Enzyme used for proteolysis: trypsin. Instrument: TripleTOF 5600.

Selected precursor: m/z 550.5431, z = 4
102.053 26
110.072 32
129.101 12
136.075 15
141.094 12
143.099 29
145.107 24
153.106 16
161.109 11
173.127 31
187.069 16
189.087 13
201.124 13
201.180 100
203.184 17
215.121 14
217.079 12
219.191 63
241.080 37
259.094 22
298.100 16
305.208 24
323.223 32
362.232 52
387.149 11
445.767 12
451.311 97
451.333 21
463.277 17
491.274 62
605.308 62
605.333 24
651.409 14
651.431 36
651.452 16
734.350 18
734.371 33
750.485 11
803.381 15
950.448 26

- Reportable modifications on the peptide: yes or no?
  Yes. Modification(s): an iTRAQ 8-plex tag on the N-terminus and an iTRAQ 8-plex tag on K15.

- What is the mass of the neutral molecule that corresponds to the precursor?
  Subtract 1.00728 from the m/z and multiply the result by 4: 2198.143 Da.

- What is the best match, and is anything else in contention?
  (itraq8)-GENESEEEGAIVTVK(itraq8) (secure, 99%)

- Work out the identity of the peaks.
  m/z 102.05: Imm-E
m/z 362.23: b1
m/z 387.15: int. EEGA
m/z 451.31: y1
m/z 463.28: a2
m/z 491.27: b2
m/z 605.31: b3
m/z 651.43: y3
m/z 734.37: b4
m/z 803.38: b5-H2O
m/z 950.45: b6